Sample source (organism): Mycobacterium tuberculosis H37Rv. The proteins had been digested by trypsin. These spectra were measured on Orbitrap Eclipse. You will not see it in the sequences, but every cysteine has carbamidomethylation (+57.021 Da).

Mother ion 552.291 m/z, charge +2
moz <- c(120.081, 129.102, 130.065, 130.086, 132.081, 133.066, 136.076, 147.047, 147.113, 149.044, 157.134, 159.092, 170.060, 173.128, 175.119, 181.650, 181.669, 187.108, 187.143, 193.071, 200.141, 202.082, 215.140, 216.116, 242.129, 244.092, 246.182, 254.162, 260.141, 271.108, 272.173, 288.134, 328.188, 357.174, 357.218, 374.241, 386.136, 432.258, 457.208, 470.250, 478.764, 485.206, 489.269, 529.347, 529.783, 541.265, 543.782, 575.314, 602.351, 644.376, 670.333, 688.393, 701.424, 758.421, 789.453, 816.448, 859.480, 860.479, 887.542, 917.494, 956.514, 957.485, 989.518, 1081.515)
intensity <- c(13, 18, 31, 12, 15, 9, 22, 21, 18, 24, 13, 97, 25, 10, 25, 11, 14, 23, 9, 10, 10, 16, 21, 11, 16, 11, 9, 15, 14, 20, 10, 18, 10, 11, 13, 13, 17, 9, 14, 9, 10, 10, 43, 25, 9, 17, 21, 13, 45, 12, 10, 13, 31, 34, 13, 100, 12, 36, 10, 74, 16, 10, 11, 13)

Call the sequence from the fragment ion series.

Precursor (2+) at m/z 552.291: neutral mass 1102.567 Da.

Starting from water plus a proton (19.018), the y series reads from the C-terminus:
y1 147.113: +128.095 = K
y2 246.182: +99.069 = V
y3 374.241: +128.059 = Q
y4 489.269: +115.028 = D
y5 602.351: +113.082 = L/I
y6 701.424: +99.073 = V
y7 816.448: +115.024 = D
y8 917.494: +101.046 = T
Last y ion to whole peptide (MH+): 186.08 = W

The match is WTDVIDQVK (calculated mass 1102.566 Da). Caveat: nothing in these steps tells L from I.

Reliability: 0.99
Fragment matches: 147.113 y1 | 246.182 y2 | 374.241 y3 | 489.269 y4 | 602.351 y5 | 701.424 y6 | 816.448 y7 | 917.494 y8 | 288.134 b2 | 129.102 y1-H2O | 130.086 y1-NH3 | 357.218 y3-NH3 | 260.141 a2 | 543.782 parent-NH3(2+) | 244.092 int. DQ | 328.188 int. DVI | 159.092 W immonium
Probable co-eluting peptide: NSDLGVNPTNDGALIR/3 at m/z 552.62, with 175.119 y1 | 202.082 b2 | 529.347 y5 | 644.376 y6 | 758.421 y7 | 956.514 y9